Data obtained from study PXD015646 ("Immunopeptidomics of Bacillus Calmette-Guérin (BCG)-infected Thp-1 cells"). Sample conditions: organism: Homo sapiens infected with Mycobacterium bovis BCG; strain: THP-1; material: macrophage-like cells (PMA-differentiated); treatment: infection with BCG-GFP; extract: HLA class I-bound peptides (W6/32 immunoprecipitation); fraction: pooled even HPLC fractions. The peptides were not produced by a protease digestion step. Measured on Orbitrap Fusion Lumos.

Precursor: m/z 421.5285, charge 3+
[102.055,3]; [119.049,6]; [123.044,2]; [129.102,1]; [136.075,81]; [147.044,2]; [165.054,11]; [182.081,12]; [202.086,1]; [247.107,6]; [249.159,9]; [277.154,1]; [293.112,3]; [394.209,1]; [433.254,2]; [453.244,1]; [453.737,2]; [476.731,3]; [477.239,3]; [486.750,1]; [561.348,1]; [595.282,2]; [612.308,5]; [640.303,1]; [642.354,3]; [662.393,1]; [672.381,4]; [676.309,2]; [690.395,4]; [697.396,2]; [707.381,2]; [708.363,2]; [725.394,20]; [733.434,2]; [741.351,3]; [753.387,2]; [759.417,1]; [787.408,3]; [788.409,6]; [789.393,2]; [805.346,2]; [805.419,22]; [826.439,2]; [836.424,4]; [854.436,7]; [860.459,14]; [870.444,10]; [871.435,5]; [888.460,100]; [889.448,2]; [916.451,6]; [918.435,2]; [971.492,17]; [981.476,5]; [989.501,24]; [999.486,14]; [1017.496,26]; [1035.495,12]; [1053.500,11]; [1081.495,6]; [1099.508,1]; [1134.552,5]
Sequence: YLRKEDM[+15.9949]EY
How sure: very high
Modified residues: oxidation on M7
Formula: C55H83N13O19S
Calculated monoisotopic mass: 1261.5649 Da
Explained intensity: 57%
From protein: Serine/arginine-rich splicing factor 9 (SRSF9, Q13242)
Location: 152-160
Measured neutral mass: 1261.564 Da
Residues whose order the peaks leave open: none
Peak annotations:
- 102.055: imm E
- 136.075: imm Y
- 182.081: y1
- 249.159: a2
- 277.154: b2
- 293.112: y2-H2O
- 394.209: b6-H2O^2+
- 433.254: b3
- 476.731: b7^2+
- 561.348: b4
- 662.393: a5
- 672.381: b5-H2O
- 690.395: b5
- 787.408: b6-H2O
- 805.419: b6
- 888.460: b7-CH4SO
- 1017.496: b8-CH4SO
- 1053.500: a8
- 1081.495: b8
- 1099.508: y8